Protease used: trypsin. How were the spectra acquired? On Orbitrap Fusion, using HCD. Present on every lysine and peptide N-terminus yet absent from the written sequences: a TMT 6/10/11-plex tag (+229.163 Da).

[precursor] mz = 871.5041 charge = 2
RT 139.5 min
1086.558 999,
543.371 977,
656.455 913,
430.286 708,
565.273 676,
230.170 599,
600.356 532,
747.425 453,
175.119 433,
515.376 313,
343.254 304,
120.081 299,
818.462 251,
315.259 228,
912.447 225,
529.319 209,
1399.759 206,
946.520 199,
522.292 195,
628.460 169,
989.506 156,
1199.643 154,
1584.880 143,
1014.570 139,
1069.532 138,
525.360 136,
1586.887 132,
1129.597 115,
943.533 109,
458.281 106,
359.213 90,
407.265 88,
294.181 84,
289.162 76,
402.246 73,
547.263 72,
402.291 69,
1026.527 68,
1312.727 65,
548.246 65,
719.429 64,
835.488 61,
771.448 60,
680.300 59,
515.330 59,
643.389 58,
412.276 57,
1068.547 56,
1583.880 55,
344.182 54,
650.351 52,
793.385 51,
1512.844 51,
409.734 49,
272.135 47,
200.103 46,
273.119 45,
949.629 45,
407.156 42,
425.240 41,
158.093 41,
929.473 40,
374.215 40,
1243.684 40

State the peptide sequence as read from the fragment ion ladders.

The precursor's neutral mass is 1740.994 Da, given m/z 871.5041 and charge 2+.

The y ladder begins at 19.018 (water plus a proton) and is read from the C-terminus:
y1 175.119: +156.101 = R
y 565.273: +390.154 = a gap, left open
y 680.300: +115.027 = D
y 793.385: +113.085 = L/I
y 989.506: +196.121 = possibly P + V (order not shown)
y 1086.558: +97.052 = P
y 1199.643: +113.085 = L/I
y 1312.727: +113.084 = L/I
y 1399.759: +87.032 = S
Step from the final y ion to the whole peptide (MH+): 342.24 = L/I with the terminal +229.16

b ions: N-terminus first, starting mass one proton (1.007):
b1 343.254: +342.247 = L/I with the terminal +229.16
b2 430.286: +87.032 = S
b3 543.371: +113.085 = L/I
b4 656.455: +113.084 = L/I
b 949.629: +293.174 = possibly H + R (order not shown)

Sequence with mass gaps: LSLLP[196.121 Da]LD[390.154 Da]R. L stands for leucine or isoleucine, which have the same mass.

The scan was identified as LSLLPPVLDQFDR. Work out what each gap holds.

PV weighs 196.121, for the gap of 196.121.
QFD weighs 390.154, for the gap of 390.154.
Calculated mass 1740.998 Da; observed 1740.994 Da.

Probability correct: 99%
Peak annotations:
mz,ion
175.119,y1
565.273,y4
680.300,y5
793.385,y6
989.506,y8
1086.558,y9
1199.643,y10
1312.727,y11
1399.759,y12
343.254,b1
430.286,b2
543.371,b3
656.455,b4
949.629,b7
158.093,y1-NH3
272.135,y2-H2O
273.119,y2-NH3
547.263,y4-H2O
548.246,y4-NH3
1068.547,y9-H2O
1069.532,y9-NH3
412.276,b2-H2O
525.360,b3-H2O
315.259,a1
402.291,a2
515.376,a3
628.460,a4
294.181,PPV internal
407.265,LPPV internal
425.240,PVLD internal
522.292,PPVLD internal
650.351,PPVLDQ internal
120.081,imm. F
230.170,cleaved tag